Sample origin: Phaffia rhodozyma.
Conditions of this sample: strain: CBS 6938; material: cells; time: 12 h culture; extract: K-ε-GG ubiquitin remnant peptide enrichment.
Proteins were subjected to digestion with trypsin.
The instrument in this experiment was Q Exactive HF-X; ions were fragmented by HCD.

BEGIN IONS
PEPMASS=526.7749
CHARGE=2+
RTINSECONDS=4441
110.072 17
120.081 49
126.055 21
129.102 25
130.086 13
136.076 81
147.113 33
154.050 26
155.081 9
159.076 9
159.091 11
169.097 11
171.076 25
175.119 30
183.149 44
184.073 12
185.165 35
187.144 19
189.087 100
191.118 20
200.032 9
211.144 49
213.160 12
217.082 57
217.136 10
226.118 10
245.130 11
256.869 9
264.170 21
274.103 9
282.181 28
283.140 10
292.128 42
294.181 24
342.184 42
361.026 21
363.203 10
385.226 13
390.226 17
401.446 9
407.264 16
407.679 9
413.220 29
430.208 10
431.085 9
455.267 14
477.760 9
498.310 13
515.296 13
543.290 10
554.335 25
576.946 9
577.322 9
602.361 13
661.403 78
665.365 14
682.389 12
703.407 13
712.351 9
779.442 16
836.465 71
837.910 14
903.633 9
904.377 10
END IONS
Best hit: SEGPQFLFK [very strong]
PTMs: none
Formula: C50H73N11O14
Mass error: +1.3 ppm
Intensity explained: 35%
Bond coverage: 7 of 8
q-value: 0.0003
From protein: Mitochondrial carrier (A0A0F7SRW3)
Measured neutral mass: 1051.535 Da
Matched peaks: 147.11 -> y1; 294.18 -> y2; 407.26 -> y3; 554.34 -> y4; 682.39 -> y5; 779.44 -> y6; 390.23 -> y6^2; 836.47 -> y7; 217.08 -> b2; 274.10 -> b3; 129.10 -> y1-H2O; 130.09 -> y1-NH3; 665.37 -> y5-NH3; 189.09 -> a2; 283.14 -> internal-GPQ; 430.21 -> internal-GPQF; 120.08 -> F immonium